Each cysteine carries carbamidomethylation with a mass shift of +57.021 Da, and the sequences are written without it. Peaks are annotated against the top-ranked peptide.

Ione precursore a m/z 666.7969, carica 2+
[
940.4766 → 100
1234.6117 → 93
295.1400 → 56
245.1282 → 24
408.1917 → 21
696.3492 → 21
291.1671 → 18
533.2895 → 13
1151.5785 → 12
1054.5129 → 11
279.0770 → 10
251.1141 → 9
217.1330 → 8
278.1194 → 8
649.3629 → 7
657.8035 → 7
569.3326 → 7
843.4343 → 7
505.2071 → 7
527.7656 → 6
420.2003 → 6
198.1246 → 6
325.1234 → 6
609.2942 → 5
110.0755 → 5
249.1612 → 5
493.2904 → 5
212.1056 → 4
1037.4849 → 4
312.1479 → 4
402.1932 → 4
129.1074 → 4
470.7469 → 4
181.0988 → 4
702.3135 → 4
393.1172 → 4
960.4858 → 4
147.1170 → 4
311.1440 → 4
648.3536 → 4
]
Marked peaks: 291.1671 [y3] | 533.2895 [y5] | 696.3492 [y6] | 843.4343 [y7] | 940.4766 [y8] | 470.7469 [y8 2+] | 1054.5129 [y9] | 527.7656 [y9 2+] | 1151.5785 [y10] | 279.0770 [b2] | 393.1172 [b3] | 402.1932 [y4-H2O] | 1037.4849 [y9-NH3] | 181.0988 [b2-H3PO4] | 295.1400 [b3-H3PO4] | 702.3135 [b6-H3PO4] | 657.8035 [parent-H2O 2+] | 212.1056 [internal PN] | 217.1330 [internal PF-CO] | 245.1282 [internal PF] | 408.1917 [internal PFY]
Interpretation: T[Phospho]PNPFYIESGK
Chance of being right: 0.99
Chemical formula: C58H86N13O21P | Monoisotopic mass: 1331.5799 Da | Bond coverage: 7 of 10 | Stretches of unproven order: I7-E8, S9-K11

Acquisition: Embryos from imbibed half-grains were extracted in 8 M urea, digested with Lys-C and trypsin, and SDB-XC desalted. Phosphopeptides were enriched by HAMMOC titania tips and analysed by LC-MS/MS on a TripleTOF 5600. Experimental condition: organism: Hordeum vulgare; strain: Golden Promise; material: embryo; extract: phosphopeptide enrichment (HAMMOC, titania). The protease here was trypsin. Spectrometer: TripleTOF 5600.